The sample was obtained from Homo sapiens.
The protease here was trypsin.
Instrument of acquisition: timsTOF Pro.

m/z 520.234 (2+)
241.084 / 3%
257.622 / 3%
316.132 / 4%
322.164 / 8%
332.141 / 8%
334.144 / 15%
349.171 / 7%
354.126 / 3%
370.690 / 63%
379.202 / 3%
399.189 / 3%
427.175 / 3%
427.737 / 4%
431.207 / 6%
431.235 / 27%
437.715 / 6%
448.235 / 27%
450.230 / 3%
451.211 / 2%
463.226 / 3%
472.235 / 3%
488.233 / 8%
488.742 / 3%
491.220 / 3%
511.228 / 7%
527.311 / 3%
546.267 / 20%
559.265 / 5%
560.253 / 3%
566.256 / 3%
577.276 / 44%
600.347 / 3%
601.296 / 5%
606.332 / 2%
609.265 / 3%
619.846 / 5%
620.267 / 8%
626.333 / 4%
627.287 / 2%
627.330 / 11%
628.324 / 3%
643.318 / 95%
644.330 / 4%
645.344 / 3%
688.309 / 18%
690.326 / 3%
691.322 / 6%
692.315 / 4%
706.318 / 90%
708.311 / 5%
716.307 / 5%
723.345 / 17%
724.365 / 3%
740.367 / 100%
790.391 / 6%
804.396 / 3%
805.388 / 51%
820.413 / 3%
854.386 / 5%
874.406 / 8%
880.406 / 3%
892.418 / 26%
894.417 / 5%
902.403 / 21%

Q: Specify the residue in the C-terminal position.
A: That is arginine (R).

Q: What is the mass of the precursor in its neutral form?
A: The neutral mass is 1038.453 Da, from (m/z − 1.00728) × 2.

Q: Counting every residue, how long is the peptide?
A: It contains 8 residues.

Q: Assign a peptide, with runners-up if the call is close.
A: {"M[+15.9949]SVEEVC[+71.0371]R": "99%"}

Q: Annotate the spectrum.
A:
| m/z | ion |
|---|---|
| 706.318 | y5 |
| 805.388 | y6 |
| 577.276 | y4 |
| 448.235 | y3 |
| 892.418 | y7 |
| 688.309 | y5-H2O |
| 334.144 | b3 |
| 488.233 | prec-CH4SO^2 |
| 874.406 | y7-H2O |
| 332.141 | y2-NH3 |
| 349.171 | y2 |
| 511.228 | prec-H2O^2 |
| 431.207 | y3-NH3 |
| 437.715 | y7-H2O^2 |
| 559.265 | y4-H2O |
| 316.132 | b3-H2O |
| 560.253 | y4-NH3 |
| 399.189 | b4-CH4SO |
Likely co-fragmented peptide: EGIPPDQQR [z=2] - y3 431.235, y4 546.267, y5 643.318, y6 740.367